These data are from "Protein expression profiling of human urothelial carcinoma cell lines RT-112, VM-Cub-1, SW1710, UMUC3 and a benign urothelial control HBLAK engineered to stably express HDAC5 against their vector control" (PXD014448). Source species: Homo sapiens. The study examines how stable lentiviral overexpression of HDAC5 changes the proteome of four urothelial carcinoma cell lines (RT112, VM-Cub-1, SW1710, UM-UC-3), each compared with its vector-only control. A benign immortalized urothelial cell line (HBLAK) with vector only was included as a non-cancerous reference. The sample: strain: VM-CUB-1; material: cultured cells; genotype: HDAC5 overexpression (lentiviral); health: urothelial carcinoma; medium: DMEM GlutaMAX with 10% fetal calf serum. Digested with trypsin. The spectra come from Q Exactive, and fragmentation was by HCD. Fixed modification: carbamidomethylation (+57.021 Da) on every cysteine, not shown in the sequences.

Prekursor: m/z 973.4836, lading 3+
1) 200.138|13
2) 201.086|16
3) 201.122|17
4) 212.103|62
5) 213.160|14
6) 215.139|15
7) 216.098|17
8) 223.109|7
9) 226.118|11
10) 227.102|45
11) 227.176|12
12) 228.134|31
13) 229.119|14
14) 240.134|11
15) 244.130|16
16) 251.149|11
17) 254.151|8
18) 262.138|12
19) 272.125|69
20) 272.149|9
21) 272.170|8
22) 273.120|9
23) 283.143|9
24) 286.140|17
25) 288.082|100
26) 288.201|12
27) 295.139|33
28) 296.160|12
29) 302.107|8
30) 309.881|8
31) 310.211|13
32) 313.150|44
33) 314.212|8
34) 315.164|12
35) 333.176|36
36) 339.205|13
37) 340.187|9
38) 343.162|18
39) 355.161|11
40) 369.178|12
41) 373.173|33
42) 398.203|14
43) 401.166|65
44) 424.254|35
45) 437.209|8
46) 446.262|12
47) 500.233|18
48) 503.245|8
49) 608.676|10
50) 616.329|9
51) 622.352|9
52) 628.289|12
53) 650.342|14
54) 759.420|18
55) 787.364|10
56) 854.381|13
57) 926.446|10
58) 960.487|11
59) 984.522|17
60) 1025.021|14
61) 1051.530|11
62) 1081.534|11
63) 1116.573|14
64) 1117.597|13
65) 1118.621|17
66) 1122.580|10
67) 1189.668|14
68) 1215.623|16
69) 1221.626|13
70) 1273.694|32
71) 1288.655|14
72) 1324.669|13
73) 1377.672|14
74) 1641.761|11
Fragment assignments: a3 = 244.130, y2 = 262.138, b3 = 272.125, DVA internal = 286.140, y3-H2O = 315.164, y3 = 333.176, b4 = 343.162, y4 = 446.262, y7 = 759.420, y17++ = 960.487, y18++ = 1025.021, y22-NH3++ = 1215.623, y12 = 1273.694, y23++ = 1288.655, b26-H2O++ = 1377.672
Peptide matches:
* GDVAEGDLIEHFSQFGTVEKAEIIADK	high
Molecular formula: C129H200N32O45; Monoisotopic mass: 2917.4345 Da; Precursor error: -1.9 ppm; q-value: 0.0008; Source protein: Heterogeneous nuclear ribonucleoprotein A0 (HNRNPA0, Q13151); Residues: 107-133; Organism: Homo sapiens; Order taken from the database: G1-V3, E5-I9, H11-F15, G16-K20, A21-I23, D26-K27